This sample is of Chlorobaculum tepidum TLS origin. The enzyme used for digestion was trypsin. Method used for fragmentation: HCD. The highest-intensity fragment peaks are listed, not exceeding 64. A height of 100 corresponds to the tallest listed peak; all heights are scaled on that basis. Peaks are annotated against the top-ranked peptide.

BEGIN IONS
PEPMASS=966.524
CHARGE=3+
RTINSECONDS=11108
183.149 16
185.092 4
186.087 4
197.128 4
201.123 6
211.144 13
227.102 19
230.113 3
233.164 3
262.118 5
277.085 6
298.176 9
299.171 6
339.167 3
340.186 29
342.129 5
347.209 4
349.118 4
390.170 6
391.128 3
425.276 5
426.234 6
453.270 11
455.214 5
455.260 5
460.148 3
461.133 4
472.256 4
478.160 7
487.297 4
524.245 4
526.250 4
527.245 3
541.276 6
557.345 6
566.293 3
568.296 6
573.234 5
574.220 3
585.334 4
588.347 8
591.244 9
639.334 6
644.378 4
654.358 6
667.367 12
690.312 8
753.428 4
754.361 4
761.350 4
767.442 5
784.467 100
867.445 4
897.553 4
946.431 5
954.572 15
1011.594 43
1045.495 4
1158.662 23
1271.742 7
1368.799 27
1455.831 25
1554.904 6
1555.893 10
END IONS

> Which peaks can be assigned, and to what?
{"487.297": "y5", "588.347": "y6", "784.467": "y8", "897.553": "y9", "954.572": "y10", "1011.594": "y11", "1158.662": "y12", "1271.742": "y13", "1368.799": "y14", "1455.831": "y15", "1554.904": "y16", "349.118": "b3", "478.160": "b4", "591.244": "b5", "690.312": "b6", "761.350": "b7", "946.431": "b9", "1045.495": "b10", "767.442": "y8-NH3", "460.148": "b4-H2O", "461.133": "b4-NH3", "527.245": "b5-CH4SO", "573.234": "b5-H2O", "574.220": "b5-NH3", "183.149": "int. PL-CO", "185.092": "int. SP", "186.087": "int. QG", "197.128": "int. PV", "201.123": "int. VT", "211.144": "int. PL", "230.113": "int. TGA", "262.118": "int. FGG", "277.085": "int. M(ox)E", "298.176": "int. SPL", "299.171": "int. VAQ", "390.170": "int. M(ox)EL", "391.128": "int. NM(ox)E", "426.234": "int. PVTGA", "472.256": "int. PLFGG"}

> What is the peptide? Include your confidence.
1. SNM(ox)ELVAQGVANIVSPLFGGIPVTGAIAR - 99%

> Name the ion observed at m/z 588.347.
Peak m/z 588.347 -> y6: the last 6 residues (TGAIAR), charge 1+.

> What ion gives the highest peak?
m/z 784.467 is due to y8, that is, the last 8 residues (PVTGAIAR), charge 1+.